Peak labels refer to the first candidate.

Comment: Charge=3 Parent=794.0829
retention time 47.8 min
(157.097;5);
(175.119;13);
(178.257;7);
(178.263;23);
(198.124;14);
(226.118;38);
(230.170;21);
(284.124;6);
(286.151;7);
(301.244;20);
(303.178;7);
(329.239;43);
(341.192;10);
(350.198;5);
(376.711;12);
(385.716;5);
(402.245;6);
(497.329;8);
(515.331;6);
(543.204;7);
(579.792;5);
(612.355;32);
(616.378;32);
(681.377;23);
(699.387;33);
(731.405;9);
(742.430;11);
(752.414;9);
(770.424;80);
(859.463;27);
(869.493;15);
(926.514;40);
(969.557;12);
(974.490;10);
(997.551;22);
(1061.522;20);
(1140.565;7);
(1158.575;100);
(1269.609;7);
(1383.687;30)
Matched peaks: 175.12: y1, 303.18: y2, 402.25: y3, 515.33: y4, 616.38: y5, 731.41: y6, 859.46: y7, 974.49: y8, 1061.52: y9, 1158.58: y10, 579.79: y10++, 1383.69: y12, 329.24: b1, 497.33: b3, 612.36: b4, 699.39: b5, 770.42: b6, 869.49: b7, 926.51: b8, 997.55: b9, 286.15: y2-NH3, 1140.57: y10-H2O, 1269.61: y11-NH3, 681.38: b5-H2O, 752.41: b6-H2O, 301.24: a1, 742.43: a6, 969.56: a9, 157.10: int(VG), 198.12: int(PQ-CO), 226.12: int(PQ), 284.12: int(PAN[Deamidated]), 543.20: int(PSDQD), 230.17: tag ion
Proposed peptides: {"[TMT6plex]-VPAN[Deamidated]SAVGAPQPSDQDTLVQR": 0.99}
PTMs: a TMT 6/10/11-plex tag on the N-terminus and deamidation on N4
Formula: C98[13C]4H167N28[15N]O36
Calculated mass: 2379.2233 Da
Mass error: +1.5 ppm
Share of listed intensity explained: 92%
Backbone bonds with an ion: 18 of 20
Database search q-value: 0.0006
Species: Cricetulus griseus
Residues the ladder does not order: P2-A3, P10-Q11

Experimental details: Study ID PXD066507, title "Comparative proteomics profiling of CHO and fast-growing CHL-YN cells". This sample is of Cricetulus griseus origin. Sample details: tmt channels: CHO-K1-IgG cells, CHL-YN-IgG cells, lung tissue (triplicates); fraction: 23. Protease for the digest: trypsin. How were the spectra acquired? On Orbitrap Fusion Lumos, using HCD.